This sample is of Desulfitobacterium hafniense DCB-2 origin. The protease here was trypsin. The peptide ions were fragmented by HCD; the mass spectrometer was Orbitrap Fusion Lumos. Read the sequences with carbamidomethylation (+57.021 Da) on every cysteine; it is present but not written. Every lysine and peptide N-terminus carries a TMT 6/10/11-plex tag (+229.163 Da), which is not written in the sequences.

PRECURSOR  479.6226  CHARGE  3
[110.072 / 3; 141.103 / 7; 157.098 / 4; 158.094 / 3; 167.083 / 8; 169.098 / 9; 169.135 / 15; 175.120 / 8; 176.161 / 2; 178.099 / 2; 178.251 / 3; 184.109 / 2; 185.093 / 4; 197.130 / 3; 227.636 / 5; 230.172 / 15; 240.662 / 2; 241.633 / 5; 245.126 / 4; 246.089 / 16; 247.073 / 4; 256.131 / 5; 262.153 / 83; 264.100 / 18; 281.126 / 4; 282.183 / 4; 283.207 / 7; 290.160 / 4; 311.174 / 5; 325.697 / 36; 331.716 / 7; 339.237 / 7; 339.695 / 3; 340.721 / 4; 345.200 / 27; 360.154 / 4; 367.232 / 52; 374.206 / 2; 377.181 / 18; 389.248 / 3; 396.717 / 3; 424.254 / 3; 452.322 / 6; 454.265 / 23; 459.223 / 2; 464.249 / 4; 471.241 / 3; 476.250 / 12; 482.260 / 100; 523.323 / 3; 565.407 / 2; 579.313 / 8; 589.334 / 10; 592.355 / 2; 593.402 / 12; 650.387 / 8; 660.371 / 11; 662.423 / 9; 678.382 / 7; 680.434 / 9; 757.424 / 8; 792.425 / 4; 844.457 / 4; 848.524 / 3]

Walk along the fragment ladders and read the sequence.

Precursor m/z = 479.6226, charge = 3+, neutral mass = 1435.846 Da.

Beginning at water plus a proton (19.018), read the y ions from the C-terminus:
y1 175.120: +156.102 = R
y2 262.153: +87.033 = S
y3 377.181: +115.028 = a mass that would fit D
y4 476.250: +99.069 = V
y5 589.334: +113.084 = L/I
y6 660.371: +71.037 = A
y7 757.424: +97.053 = P
y8 844.457: +87.033 = S
MH+ minus the last y ion: 592.40 = a gap that this step does not resolve

We read the b series from the N-terminus, starting from a proton (1.007):
b1 367.232: +366.225 = H with the terminal +229.16
b3 593.402: +226.170 = a mass that would fit L/I + L/I
b4 680.434: +87.032 = S
b6 848.524: +168.090 = possibly A + P (order not shown)

Together the steps give H<226.170>SPALV<115.028>SR, with each open stretch written as its mass. Read L as L or I.

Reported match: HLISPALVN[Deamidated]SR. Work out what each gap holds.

LI weighs 226.168, for the gap of 226.170.
N[Deamidated] weighs 115.027, for the gap of 115.028.
Whole peptide: calculated 1435.835 Da, measured 1435.846.

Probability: 0.99
Assignments: [(110.072, "immonium H"), (141.103, "int. PA-CO"), (157.098, "int. SP-CO"), (158.094, "y1-NH3+"), (167.083, "int. SP-H2O"), (169.098, "int. PA"), (175.120, "y1+"), (185.093, "int. SP"), (230.172, "whole tag"), (240.662, "b2++"), (245.126, "y2-NH3+"), (256.131, "int. SPA"), (262.153, "y2+"), (282.183, "int. PAL"), (331.716, "b4-H2O++"), (339.237, "a1+"), (340.721, "b4++"), (360.154, "y3-NH3+"), (367.232, "b1+"), (377.181, "y3+"), (389.248, "b5++"), (452.322, "a2+"), (459.223, "y4-NH3+"), (476.250, "y4+"), (565.407, "a3+"), (589.334, "y5+"), (593.402, "b3+"), (660.371, "y6+"), (662.423, "b4-H2O+"), (680.434, "b4+"), (757.424, "y7+"), (844.457, "y8+"), (848.524, "b6+")]